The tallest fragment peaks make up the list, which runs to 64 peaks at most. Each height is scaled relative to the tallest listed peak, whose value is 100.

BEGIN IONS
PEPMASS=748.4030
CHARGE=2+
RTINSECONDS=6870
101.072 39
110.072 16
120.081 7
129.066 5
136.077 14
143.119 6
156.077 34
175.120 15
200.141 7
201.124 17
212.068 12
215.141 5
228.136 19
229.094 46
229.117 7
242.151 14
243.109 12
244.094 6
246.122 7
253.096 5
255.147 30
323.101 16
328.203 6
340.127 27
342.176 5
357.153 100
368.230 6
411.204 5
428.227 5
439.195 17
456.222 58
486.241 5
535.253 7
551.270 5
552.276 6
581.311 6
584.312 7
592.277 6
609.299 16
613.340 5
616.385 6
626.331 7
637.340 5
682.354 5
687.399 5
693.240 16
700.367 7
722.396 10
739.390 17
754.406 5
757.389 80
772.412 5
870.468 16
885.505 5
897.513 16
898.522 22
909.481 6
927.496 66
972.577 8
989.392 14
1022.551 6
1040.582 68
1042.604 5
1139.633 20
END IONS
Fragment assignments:
mz,ion
101.072,Imm-Q
110.072,Imm-H
156.077,y1
200.141,internal-QV-CO
212.068,b2-NH3
215.141,internal-TI
228.136,internal-QV
229.094,b2
243.109,internal-NQ
255.147,y2
340.127,b3-NH3
342.176,internal-NQV
357.153,b3
368.230,y3
428.227,a4
439.195,b4-NH3
456.222,b4
552.276,b5-NH3
609.299,b6-NH3
613.340,y6
626.331,b6
682.354,y7-H2O
700.367,y7
722.396,b7-NH3
739.390,prec-H2O^2
757.389,y8
870.468,y9
909.481,y10-H2O
927.496,y10
1040.582,y11
Suggested sequence: NNQVLGIGSGSTIVH
Reliability: 99%
Modified residues: none
Elemental formula: C63H106N20O22
Calculated monoisotopic mass: 1494.7791 Da
Precursor mass error: +8.3 ppm
Share of listed intensity explained: 71%
Bond coverage: 11 of 14
Observed mass: 1494.791 Da
Order taken from the database: G10-T12

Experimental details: Biological source: Homo sapiens. Sample details: method: Q Exactive, LC-MS/MS. Fragmented using HCD.